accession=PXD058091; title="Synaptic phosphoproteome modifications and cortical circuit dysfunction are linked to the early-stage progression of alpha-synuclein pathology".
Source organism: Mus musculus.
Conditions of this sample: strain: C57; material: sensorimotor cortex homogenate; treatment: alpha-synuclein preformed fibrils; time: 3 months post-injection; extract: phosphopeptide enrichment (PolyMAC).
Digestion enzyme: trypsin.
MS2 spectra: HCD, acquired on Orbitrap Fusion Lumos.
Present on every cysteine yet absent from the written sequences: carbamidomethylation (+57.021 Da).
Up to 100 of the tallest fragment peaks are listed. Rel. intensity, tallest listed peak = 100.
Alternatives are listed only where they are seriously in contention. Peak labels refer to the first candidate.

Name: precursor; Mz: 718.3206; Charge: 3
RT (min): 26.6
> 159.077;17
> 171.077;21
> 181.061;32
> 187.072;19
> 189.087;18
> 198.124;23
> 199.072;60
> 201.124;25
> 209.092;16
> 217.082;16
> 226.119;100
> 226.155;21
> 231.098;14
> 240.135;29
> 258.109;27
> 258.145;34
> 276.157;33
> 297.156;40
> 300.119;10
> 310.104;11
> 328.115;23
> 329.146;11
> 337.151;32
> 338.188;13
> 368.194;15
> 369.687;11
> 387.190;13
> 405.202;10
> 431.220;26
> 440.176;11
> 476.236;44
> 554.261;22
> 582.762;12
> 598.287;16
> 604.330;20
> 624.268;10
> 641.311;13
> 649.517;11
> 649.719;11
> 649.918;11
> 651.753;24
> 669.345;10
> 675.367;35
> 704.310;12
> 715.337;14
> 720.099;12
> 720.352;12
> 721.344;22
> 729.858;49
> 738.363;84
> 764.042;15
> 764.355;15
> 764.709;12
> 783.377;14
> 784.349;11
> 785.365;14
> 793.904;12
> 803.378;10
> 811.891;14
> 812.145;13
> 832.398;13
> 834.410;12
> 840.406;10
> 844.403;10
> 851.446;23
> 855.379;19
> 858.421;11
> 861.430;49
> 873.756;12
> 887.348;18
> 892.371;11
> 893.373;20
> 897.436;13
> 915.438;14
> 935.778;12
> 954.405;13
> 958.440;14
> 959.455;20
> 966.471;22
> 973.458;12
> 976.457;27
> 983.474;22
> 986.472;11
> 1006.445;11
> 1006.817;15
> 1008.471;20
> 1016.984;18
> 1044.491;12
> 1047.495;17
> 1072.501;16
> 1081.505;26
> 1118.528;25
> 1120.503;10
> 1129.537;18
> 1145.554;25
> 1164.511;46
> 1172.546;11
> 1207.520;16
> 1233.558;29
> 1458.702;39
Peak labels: y7 at 738.363 | b11++ at 651.753 | y8 at 851.446 | y9 at 966.471 | y7-NH3 at 721.344 | b2 at 187.072 | b8 at 887.348 | y10 at 1129.537 | a2 at 159.077 | y6 at 641.311 | y8-NH3 at 834.410 | y7-H2O at 720.352 | y7++ at 369.687
Top candidate: DANFHCAAHYDLPSGQHGR - 0.90
Modifications: only the fixed ones
Mass error: +4.9 ppm
Source protein: Basal cell adhesion molecule (Bcam, Q9R069)
Position in protein: 225-243
Protein's organism: Mus musculus
Order taken from the database: D1-A2, N3-A8, S14-R19